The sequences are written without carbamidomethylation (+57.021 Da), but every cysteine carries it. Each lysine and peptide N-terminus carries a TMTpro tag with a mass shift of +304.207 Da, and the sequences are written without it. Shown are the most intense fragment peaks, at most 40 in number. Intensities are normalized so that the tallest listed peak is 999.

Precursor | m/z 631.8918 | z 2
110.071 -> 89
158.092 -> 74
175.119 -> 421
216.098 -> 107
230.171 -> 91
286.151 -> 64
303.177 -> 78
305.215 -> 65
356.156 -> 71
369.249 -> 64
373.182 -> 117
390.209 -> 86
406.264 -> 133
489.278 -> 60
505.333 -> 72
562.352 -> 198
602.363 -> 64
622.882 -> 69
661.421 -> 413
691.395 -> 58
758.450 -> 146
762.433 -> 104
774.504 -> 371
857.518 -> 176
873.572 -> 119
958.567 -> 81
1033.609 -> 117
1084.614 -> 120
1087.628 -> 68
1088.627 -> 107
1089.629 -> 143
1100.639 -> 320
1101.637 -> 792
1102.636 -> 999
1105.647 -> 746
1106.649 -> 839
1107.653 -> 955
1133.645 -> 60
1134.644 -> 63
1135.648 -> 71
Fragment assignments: 175.119 -> y1 +R | 303.177 -> y2 +Q | 390.209 -> y3 +S | 489.278 -> y4 +V | 602.363 -> y5 +L | 758.450 -> y7 +GV | 857.518 -> y8 +V | 406.264 -> b1 +T | 505.333 -> b2 +V | 562.352 -> b3 +G | 661.421 -> b4 +V | 774.504 -> b5 +L | 873.572 -> b6 +V | 158.092 -> y1-NH3 | 286.151 -> y2-NH3 | 373.182 -> y3-NH3 | 622.882 -> precursor-H2O++ | 369.249 -> internal VGVL | 305.215 -> tag ion
ID: TVGVLVSQR - 99%
Modified residues: only the fixed ones | Elemental formula: C49[13C]7H100N14[15N]2O16 | Error: +0.9 ppm | Backbone bonds with an ion: 8 of 8 | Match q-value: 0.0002 | Protein match: HAUS augmin-like complex subunit 5 (HAUS5, O94927) | Location: 300-308 | Neutral mass: 1261.769 Da

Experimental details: The specimen is from Homo sapiens. Recorded for this sample: material: cells. For digestion, trypsin was used. Frag. method: HCD.